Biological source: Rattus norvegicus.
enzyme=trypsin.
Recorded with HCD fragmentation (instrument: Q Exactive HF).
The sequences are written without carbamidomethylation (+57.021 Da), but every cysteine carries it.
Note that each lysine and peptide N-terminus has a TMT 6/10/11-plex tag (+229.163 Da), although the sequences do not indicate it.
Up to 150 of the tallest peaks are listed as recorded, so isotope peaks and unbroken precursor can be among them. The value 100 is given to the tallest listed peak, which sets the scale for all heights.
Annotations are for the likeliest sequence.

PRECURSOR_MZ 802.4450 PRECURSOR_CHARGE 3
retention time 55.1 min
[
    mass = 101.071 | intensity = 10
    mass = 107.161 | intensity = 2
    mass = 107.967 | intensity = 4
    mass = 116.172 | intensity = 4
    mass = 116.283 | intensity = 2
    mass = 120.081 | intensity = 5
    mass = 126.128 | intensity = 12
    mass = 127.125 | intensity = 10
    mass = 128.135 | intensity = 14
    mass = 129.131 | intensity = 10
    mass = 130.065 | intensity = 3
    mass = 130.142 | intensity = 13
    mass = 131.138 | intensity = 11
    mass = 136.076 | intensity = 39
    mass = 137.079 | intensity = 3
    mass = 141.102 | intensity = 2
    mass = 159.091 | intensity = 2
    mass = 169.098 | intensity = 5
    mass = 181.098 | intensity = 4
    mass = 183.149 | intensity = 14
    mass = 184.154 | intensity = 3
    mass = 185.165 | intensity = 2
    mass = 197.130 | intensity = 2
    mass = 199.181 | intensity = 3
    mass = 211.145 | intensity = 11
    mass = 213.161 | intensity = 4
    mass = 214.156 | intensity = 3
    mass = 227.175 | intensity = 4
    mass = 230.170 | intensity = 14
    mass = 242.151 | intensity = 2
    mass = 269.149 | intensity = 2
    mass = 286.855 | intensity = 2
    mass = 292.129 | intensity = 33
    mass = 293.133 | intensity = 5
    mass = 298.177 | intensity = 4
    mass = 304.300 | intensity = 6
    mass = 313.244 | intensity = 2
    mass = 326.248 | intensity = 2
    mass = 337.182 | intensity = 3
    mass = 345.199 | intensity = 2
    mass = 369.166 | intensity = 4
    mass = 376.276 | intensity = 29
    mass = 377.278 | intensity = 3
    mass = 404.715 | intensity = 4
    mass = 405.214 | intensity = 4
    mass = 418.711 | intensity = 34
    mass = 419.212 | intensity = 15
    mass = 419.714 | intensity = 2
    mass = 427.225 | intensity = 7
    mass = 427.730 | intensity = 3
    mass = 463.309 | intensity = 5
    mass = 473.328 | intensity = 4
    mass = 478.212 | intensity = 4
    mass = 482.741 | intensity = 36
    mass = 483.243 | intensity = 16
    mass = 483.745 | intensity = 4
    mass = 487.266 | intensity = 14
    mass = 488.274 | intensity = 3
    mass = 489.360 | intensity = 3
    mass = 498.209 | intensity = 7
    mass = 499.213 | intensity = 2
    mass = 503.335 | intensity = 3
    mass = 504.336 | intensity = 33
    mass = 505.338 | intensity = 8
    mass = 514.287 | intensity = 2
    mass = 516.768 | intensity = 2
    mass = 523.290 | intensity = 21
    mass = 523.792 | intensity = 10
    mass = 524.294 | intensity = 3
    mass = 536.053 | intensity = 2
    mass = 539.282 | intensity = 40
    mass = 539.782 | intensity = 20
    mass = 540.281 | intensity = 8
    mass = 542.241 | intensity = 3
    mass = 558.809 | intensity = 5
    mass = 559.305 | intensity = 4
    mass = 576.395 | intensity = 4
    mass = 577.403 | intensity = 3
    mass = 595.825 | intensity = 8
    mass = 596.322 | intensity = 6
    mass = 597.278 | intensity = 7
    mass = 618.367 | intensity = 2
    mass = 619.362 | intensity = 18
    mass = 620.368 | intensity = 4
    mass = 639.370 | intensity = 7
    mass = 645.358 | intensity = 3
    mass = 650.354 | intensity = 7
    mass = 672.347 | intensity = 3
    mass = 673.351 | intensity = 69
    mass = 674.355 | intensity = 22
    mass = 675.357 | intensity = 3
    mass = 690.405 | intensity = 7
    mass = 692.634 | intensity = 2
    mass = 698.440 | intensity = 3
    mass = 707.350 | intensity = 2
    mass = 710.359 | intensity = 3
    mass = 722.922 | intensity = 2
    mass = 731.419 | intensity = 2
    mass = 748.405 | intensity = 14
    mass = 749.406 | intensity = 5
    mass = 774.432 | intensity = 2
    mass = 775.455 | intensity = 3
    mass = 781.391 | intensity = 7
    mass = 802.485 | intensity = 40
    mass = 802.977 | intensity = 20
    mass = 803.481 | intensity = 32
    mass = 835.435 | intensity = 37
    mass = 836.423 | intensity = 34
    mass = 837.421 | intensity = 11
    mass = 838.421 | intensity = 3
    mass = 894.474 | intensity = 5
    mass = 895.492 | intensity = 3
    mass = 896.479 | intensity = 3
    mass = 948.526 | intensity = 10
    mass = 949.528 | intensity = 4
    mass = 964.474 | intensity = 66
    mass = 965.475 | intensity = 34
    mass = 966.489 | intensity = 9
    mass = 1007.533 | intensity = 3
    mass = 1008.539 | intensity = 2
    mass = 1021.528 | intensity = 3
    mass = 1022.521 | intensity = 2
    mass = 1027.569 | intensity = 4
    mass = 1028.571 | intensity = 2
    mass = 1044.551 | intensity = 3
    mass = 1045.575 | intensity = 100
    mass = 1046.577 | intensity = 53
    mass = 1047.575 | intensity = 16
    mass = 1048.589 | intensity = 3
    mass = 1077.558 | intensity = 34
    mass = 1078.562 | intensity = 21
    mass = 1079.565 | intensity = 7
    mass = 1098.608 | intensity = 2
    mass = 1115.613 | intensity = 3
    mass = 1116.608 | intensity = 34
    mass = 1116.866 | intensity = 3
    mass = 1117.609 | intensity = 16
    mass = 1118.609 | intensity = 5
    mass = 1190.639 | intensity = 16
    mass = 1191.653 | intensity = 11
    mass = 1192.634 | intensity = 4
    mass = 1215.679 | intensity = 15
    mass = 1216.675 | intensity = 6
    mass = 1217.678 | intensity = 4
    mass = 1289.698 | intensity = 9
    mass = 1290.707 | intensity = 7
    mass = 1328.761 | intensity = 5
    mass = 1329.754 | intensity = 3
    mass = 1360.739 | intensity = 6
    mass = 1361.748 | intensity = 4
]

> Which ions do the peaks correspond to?
376.276 = y1 +K | 504.336 = y2 +Q | 619.362 = y3 +D | 748.405 = y4 +E | 835.435 = y5 +S | 948.526 = y6 +L | 1045.575 = y7 +P | 523.290 = y7(2+) | 1116.608 = y8 +A | 558.809 = y8(2+) | 1215.679 = y9 +V | 1328.761 = y10 +L | 345.199 = b1 +D | 487.266 = b3 +AA | 673.351 = b4 +W | 836.423 = b5 +Y | 964.474 = b6 +Q | 1077.558 = b7 +L | 1190.639 = b8 +L | 1289.698 = b9 +V | 1360.739 = b10 +A | 1027.569 = y7-18 | 514.287 = y7-18(2+) | 1098.608 = y8-18 | 645.358 = a4 | 141.102 = internal AP-28 | 169.098 = internal AP | 183.149 = internal PL-28 | 185.165 = internal LV-28 | 199.181 = internal LL-28 | 211.145 = internal PL | 213.161 = internal LV | 214.156 = internal QL-28 | 227.175 = internal LL | 242.151 = internal QL | 292.129 = internal YQ | 298.177 = internal PLS | 405.214 = internal YQL | 478.212 = internal WYQ | 101.071 = immonium Q | 136.076 = immonium Y | 159.091 = immonium W | 230.170 = tag ion | 126.128 = tag reporter | 127.125 = tag reporter | 128.135 = tag reporter | 129.131 = tag reporter | 130.142 = tag reporter | 131.138 = tag reporter | 137.079 = immonium Y 13C | 184.154 = internal PL-28 13C | 293.133 = internal YQ 13C | 377.278 = y1 13C | 488.274 = b3 13C | 505.338 = y2 13C | 523.792 = y7(2+) 13C | 524.294 = y7(2+) 13C2 | 620.368 = y3 13C | 674.355 = b4 13C | 675.357 = b4 13C2 | 749.406 = y4 13C | 837.421 = b5 13C | 838.421 = b5 13C2 | 949.528 = y6 13C | 965.475 = b6 13C | 1028.571 = y7-18 13C | 1046.577 = y7 13C | 1047.575 = y7 13C2 | 1078.562 = b7 13C | 1079.565 = b7 13C2 | 1117.609 = y8 13C | 1118.609 = y8 13C2 | 1216.675 = y9 13C | 1217.678 = y9 13C2 | 1290.707 = b9 13C | 1329.754 = y10 13C | 1361.748 = b10 13C

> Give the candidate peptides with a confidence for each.
DAAWYQLLVAPLSEDQK
Confidence: firm, 99%
Not ruled out: none found

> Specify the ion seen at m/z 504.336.
Peak m/z 504.336 -> y2: the last 2 residues (QK), charge 1+.

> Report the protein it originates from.
Importin 8 (Ipo8, A0A0G2K6J6), residues 971 to 987.

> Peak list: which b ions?
b1, b3, b4, b5, b6, b7, b8, b9 and b10.

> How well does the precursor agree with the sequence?
The error is +3.6 ppm relative to the theoretical m/z of 802.4421.